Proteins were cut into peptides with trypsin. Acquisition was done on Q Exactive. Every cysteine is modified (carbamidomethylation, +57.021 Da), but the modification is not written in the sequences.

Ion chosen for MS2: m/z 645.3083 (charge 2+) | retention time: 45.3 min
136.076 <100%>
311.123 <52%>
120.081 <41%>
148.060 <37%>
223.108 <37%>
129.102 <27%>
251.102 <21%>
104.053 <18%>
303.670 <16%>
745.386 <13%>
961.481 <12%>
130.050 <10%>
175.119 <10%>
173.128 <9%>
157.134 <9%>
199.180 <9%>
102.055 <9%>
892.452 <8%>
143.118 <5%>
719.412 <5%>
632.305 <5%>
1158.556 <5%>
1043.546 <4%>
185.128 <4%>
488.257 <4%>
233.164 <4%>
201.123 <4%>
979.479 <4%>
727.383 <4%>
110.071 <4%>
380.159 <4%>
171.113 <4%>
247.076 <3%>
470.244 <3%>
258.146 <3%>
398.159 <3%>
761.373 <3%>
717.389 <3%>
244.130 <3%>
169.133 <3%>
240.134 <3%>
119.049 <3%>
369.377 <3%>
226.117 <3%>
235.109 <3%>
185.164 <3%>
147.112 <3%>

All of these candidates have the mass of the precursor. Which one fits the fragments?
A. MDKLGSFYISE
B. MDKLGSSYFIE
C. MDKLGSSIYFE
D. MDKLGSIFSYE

D, MDKLGSIFSYE. Per candidate, the matched b and y ions number 6 for A, 6 for B, 6 for C and 11 for D.

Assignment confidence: 99%
Marked peaks: y1 at 148.060, y2 at 311.123, y3 at 398.159, y9 at 1043.546, y10 at 1158.556, b2 at 247.076, b4 at 488.257, b6 at 632.305, b7 at 745.386, b8 at 892.452, b9 at 979.479, y1-H2O at 130.050, b4-H2O at 470.244, b7-H2O at 727.383, b9-H2O at 961.481, internal LG-CO at 143.118, internal LG at 171.113, internal SI-CO at 173.128, internal SI at 201.123, internal SY-CO at 223.108, internal FS at 235.109, internal LGS-H2O at 240.134, internal DK at 244.130, internal SY at 251.102, internal LGS at 258.146, immonium E at 102.055, immonium M at 104.053, immonium F at 120.081, immonium Y at 136.076